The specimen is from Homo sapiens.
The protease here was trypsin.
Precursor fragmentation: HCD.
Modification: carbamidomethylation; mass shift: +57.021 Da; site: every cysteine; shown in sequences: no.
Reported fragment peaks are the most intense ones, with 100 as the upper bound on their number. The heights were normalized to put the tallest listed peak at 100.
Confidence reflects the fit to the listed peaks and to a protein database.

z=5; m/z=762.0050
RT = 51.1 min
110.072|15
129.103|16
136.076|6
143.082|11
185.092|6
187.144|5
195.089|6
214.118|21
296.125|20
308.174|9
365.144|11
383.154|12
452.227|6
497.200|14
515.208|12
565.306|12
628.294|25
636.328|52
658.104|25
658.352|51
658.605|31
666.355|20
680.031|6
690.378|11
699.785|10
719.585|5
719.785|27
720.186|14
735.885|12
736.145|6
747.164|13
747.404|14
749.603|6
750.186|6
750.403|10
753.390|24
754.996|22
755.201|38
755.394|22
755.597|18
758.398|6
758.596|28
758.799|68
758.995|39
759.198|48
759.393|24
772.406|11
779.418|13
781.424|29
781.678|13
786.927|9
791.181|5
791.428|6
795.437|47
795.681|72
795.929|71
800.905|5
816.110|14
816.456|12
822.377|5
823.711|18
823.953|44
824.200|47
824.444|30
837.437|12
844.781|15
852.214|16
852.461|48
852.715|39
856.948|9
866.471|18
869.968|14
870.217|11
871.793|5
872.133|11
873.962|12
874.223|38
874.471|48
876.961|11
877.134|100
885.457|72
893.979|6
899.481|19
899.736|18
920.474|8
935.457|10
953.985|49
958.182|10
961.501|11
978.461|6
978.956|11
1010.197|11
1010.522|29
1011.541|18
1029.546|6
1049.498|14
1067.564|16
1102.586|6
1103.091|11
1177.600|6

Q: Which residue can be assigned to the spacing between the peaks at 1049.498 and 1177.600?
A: The residue mass of lysine (K) is 128.095, which matches the gap of 128.102.

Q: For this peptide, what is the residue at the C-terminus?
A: R (arginine).

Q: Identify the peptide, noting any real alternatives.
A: (-17.03)-QTTSNLGHLNKPSIQALIHGLNRHYYSITINYR
Est. probability: 0.98

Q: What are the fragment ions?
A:
mz,ion
110.072,immonium H
136.076,immonium Y
185.092,a2
296.125,b3-H2O
308.174,int. LGH
383.154,b4-H2O
452.227,y3
497.200,b5-H2O
515.208,b5
565.306,y4
628.294,b6
636.328,y15+++
666.355,y5
719.585,y31^5
758.398,p-H2O^5
758.596,p-NH3^5
758.799,p-NH3^5 isotope
758.995,p-NH3^5 2nd isotope
759.198,p-NH3^5 3rd isotope
822.377,b8
837.437,b16++
844.781,y21+++
856.948,y13++
866.471,y7
872.133,b24+++
877.134,y22+++
885.457,y14++
893.979,b17++
935.457,b9
953.985,y15++
1010.522,y16++
1011.541,y8-H2O
1029.546,y8
1049.498,b10
1102.586,y18++
1103.091,y18++ isotope
1177.600,b11